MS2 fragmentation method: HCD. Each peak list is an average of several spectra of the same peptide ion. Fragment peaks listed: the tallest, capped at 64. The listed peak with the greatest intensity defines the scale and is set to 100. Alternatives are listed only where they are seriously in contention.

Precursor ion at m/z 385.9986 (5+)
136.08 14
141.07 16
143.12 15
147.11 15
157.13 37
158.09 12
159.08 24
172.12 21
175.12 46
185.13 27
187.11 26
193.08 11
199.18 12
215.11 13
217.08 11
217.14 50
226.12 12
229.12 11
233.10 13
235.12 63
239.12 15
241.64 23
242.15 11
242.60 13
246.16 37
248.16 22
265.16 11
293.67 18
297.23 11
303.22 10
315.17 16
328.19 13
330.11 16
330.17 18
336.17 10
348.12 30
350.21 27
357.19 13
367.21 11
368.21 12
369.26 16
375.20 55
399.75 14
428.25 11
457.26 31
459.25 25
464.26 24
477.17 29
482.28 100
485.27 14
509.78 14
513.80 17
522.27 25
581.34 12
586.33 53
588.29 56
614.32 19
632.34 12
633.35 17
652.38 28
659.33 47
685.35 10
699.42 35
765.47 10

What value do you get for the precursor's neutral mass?
Take the m/z, subtract 1.00728, multiply what remains by 5, and you get 1924.957 Da.

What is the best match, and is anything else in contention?
#1 MTDEAGEDAKLIAVPHTK: 99%

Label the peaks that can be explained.
y1 147.11
b2 233.10
y4++ 241.64
y4++ iso1 242.15
y2 248.16
internal DAK 315.17
b3-H2O 330.11
internal PHT 336.17
b3 348.12
y3-H2O 367.21
internal DAKL 428.25
y4-H2O 464.26
b4 477.17
y4 482.28
y5 581.34
y6 652.38
y7 765.47

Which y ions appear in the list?
y1, y2, y4, y5, y6 and y7.